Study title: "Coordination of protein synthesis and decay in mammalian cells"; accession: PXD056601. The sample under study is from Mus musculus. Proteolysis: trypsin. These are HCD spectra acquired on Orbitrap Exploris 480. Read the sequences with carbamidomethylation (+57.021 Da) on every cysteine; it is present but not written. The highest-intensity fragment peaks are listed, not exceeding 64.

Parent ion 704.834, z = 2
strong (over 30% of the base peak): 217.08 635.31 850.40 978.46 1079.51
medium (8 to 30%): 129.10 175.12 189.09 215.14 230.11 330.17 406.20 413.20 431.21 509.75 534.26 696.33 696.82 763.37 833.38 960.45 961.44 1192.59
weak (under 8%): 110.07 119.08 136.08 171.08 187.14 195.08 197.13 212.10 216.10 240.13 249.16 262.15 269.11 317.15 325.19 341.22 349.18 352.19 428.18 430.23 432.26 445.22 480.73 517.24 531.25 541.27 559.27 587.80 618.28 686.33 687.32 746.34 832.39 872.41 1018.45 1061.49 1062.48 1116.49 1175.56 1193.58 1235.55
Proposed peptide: SELTQSQTQGSSR
Probability: 0.99
Mods: none | Molecular formula: C54H93N19O25 | Calculated mass: 1407.6590 Da | Backbone bonds with an ion: 11 of 12 | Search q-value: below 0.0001 | Observed mass: 1407.653 Da
Ions assigned: 175.12 y1; 187.14 int. LT-CO; 189.09 a2; 197.13 int. LT-H2O; 212.10 int. TQ-H2O; 215.14 int. LT; 216.10 int. QS; 217.08 b2; 230.11 int. TQ; 262.15 y2; 317.15 int. TQS; 330.17 b3; 349.18 y3; 406.20 y4; 413.20 b4-H2O; 430.23 int. LTQS; 431.21 b4; 480.73 y9-H2O++; 517.24 y5-NH3; 531.25 y10-H2O++; 534.26 y5; 541.27 b5-H2O; 559.27 b5; 587.80 y11-H2O++; 618.28 y6-NH3; 635.31 y6; 696.33 precursor-NH3++; 746.34 y7-NH3; 763.37 y7; 832.39 y8-H2O; 833.38 y8-NH3; 850.40 y8; 960.45 y9-H2O; 961.44 y9-NH3; 978.46 y9; 1061.49 y10-H2O; 1062.48 y10-NH3; 1079.51 y10; 1175.56 y11-NH3; 1192.59 y11